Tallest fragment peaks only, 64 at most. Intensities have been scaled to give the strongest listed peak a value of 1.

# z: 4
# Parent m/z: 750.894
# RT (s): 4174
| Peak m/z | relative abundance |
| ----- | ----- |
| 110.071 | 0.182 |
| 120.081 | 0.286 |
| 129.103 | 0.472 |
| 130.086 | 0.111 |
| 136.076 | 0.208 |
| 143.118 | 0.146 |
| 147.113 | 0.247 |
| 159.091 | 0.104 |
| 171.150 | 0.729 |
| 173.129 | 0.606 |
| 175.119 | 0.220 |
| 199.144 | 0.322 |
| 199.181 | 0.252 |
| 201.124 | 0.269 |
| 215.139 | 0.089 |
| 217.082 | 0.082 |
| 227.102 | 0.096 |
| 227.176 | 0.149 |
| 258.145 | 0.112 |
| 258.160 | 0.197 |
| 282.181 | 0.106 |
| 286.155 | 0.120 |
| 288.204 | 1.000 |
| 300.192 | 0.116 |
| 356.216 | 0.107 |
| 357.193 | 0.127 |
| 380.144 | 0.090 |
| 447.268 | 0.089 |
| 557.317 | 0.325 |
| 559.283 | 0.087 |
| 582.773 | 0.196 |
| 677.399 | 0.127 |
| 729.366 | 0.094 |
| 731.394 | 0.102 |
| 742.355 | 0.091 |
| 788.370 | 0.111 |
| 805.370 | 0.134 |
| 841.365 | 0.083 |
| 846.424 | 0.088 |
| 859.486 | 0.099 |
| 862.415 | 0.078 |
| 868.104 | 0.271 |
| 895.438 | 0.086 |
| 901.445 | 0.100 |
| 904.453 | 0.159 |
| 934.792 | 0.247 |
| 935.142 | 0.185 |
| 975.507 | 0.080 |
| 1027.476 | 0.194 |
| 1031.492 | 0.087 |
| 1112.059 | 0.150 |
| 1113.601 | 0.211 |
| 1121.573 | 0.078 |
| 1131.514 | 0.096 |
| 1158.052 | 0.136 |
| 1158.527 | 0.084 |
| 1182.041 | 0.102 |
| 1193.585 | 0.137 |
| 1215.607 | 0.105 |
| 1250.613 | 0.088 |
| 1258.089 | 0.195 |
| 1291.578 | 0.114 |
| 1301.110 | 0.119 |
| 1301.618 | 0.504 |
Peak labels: y1 (175.119) | y2 (288.204) | y6 (731.394) | y7 (859.486) | y9 (1121.573) | y10 (1250.613) | y15++ (895.438) | b2 (199.144) | b3 (300.192) | y6-H2O++ (357.193) | b3-H2O (282.181) | a2 (171.150) | internal SEY (380.144) | immonium F (120.081) | immonium Y (136.076)
Likeliest peptide: VVTVSEYYLRPVSQQEFDKNTLDLR with an M+1 precursor
Estimated confidence: 80%
Not ruled out: VVTVSEYYLRPVSQQ[+0.9840]EFDKNTLDLR (5%); VVTVSEYYLRPVSQ[+0.9840]QEFDKNTLDLR (5%)
Source protein: G-patch domain and KOW motifs-containing protein (GPKOW, Q92917)
Position in protein: 281-305
Species: Homo sapiens

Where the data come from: organism=Homo sapiens. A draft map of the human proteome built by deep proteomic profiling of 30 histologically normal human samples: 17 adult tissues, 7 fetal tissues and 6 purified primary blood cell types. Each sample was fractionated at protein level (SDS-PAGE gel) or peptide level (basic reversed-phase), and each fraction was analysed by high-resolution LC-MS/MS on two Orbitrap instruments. The sample: clinical group: histologically normal; time: adult; material: retina; extract: SDS-PAGE gel protein fractionation; method: gel fractionation, LTQ Orbitrap Elite; fraction: 12. Protease: trypsin. Fragmented using HCD.